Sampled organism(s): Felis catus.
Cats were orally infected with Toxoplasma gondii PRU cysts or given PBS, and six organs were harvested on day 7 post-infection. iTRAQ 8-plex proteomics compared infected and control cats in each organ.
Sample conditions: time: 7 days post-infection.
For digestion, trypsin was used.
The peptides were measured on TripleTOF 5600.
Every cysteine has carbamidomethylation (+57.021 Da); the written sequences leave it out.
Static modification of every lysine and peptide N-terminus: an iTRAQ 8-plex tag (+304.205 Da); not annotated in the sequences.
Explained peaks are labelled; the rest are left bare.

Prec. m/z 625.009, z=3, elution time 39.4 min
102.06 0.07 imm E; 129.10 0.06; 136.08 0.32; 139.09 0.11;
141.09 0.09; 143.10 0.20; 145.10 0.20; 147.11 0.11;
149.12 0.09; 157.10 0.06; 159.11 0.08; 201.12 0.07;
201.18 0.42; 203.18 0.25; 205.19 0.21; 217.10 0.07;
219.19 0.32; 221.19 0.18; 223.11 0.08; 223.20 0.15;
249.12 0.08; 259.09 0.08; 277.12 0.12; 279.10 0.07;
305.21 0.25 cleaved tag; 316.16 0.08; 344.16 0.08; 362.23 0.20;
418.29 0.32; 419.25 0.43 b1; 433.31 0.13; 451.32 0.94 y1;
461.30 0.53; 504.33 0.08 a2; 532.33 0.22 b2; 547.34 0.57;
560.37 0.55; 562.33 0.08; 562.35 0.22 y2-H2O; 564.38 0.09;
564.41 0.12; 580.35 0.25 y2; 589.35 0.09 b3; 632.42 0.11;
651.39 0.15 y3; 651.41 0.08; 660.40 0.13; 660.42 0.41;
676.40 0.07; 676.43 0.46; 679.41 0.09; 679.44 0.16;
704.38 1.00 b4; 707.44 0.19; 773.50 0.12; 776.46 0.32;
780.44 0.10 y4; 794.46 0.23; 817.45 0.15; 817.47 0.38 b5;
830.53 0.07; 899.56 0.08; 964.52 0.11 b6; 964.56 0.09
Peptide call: NIGDLFEEAEK (confident, 99%)
Elemental formula: C69[13C]14H133N19[15N]2O27 | Calculated mass: 1872.0090 Da | Cleavages seen: 10 of 10 | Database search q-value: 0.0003 | Species: Felis catus | Neutral mass: 1872.005 Da | Order taken from the database: none